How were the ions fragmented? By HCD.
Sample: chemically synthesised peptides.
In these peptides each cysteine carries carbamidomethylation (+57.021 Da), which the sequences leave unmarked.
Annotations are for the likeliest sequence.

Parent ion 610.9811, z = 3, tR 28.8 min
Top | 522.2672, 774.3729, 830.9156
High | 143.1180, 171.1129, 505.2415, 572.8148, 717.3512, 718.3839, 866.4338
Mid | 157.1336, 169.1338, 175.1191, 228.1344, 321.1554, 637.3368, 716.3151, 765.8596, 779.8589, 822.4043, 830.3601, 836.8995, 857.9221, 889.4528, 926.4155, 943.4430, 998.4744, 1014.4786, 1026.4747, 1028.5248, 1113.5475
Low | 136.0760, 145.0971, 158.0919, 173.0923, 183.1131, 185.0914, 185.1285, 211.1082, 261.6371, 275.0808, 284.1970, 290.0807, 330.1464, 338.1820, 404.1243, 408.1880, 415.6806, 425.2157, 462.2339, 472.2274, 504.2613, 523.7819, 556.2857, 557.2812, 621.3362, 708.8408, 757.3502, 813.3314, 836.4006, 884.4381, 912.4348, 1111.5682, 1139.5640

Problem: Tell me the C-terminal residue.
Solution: R, arginine.

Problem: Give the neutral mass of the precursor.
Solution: Mass (neutral) 1829.921 Da, computed as (m/z − 1.00728) × 3.

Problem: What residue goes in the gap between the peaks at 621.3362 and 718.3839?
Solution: The residue mass of proline (P) is 97.0528, which matches the gap of 97.0477.

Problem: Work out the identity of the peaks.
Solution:
136.0760: immonium Y
143.1180: a2
157.1336: internal AL-CO
158.0919: y1-NH3
171.1129: b2
175.1191: y1
185.0914: internal PS
185.1285: internal AL
228.1344: internal LN
261.6371: y4(2+)
275.0808: internal NC
284.1970: b3
290.0807: internal CE
321.1554: y2-NH3
338.1820: y2
404.1243: internal NCE
408.1880: y3-NH3
425.2157: y3
504.2613: y4-H2O
505.2415: y4-NH3
522.2672: y4
557.2812: b10(2+)
572.8148: y10(2+)
621.3362: y5
637.3368: y11(2+)
708.8408: y12-NH3(2+)
717.3512: y12(2+)
718.3839: y6
765.8596: y13-NH3(2+)
774.3729: y13(2+)
822.4043: y14-NH3(2+)
830.9156: y14(2+)
857.9221: y15-NH3(2+)
866.4338: y15(2+)
889.4528: y8
1028.5248: y9-NH3
1113.5475: b10

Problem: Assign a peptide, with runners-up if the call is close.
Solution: VALNCEVRGNPVPSYR
Conf.: 99%

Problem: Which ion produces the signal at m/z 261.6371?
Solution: The ion y4(2+) accounts for m/z 261.6371: the last 4 residues (PSYR), charge 2+.

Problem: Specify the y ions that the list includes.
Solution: y1, y2, y3, y4, y5, y6, y8, y10, y11, y12, y13, y14 and y15.

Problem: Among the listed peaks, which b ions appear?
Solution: b2, b3 and b10.